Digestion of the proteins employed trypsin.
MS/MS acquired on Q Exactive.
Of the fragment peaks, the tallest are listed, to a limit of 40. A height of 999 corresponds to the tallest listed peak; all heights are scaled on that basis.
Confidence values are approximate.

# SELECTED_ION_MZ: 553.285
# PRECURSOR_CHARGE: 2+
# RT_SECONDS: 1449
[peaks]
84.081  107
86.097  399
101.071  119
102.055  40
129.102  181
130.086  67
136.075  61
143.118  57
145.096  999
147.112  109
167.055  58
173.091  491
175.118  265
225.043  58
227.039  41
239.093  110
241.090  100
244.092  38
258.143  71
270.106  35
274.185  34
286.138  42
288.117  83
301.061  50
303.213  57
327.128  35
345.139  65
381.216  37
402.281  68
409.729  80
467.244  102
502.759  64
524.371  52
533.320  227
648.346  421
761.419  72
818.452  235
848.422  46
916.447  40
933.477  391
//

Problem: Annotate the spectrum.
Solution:
145.096  a2
173.091  b2
648.346  y5
86.097  imm. L/I
933.477  y8
175.118  y1
818.452  y7
533.320  y4
84.081  imm. K-NH3
467.244  y8++
288.117  b3
409.729  y7++
402.281  y3
345.139  b4
502.759  y9++
303.213  y2
286.138  int(DGI)
916.447  y8-NH3
244.092  int(ADG)
381.216  y6++
327.128  b4-H2O
270.106  b3-H2O

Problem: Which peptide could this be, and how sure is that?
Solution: TADGIDMVKR
Certainty: confident
Competing matches: none

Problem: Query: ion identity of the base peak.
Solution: m/z 145.096 is assigned as a2, that is, the first 2 residues (TA), charge 1+, minus CO.

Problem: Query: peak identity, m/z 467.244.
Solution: m/z 467.244: y8++, the last 8 residues (DGIDMVKR), charge 2+.